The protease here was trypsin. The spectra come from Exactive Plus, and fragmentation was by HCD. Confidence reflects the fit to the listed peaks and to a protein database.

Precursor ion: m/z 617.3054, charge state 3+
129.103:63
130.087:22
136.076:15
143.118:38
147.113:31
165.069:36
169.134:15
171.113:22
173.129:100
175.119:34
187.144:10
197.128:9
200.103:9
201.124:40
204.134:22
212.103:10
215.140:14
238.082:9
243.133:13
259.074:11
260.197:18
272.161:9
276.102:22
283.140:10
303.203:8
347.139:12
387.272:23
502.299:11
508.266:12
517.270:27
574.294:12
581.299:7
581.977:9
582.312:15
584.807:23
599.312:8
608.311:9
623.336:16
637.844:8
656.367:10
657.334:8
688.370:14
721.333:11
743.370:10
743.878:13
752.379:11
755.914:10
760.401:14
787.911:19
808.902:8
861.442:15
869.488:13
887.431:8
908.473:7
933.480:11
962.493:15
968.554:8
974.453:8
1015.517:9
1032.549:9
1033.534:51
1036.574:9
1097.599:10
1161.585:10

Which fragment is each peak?
129.103: y1-H2O
147.113: y1
276.102: b2
130.087: y1-NH3
204.134: y2
787.911: y14 2+
688.370: y12 2+
869.488: y8-CH4SO
743.878: y13-NH3 2+
347.139: b3
508.266: y9-NH3 2+
933.480: y8
259.074: b2-NH3
656.367: y12-CH4SO 2+
283.140: b3-CH4SO
755.914: y14-CH4SO 2+
1161.585: y10
1097.599: y10-CH4SO
212.103: b2-CH4SO
1015.517: y9-NH3
1032.549: y9
637.844: y11 2+
968.554: y9-CH4SO
303.203: y3
581.299: y10 2+

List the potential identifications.
M[Oxidation]QAQTLEVTM[Oxidation]RPEVGK 90%

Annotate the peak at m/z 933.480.
m/z 933.480, ion y8, the last 8 residues (TMRPEVGK), charge 1+.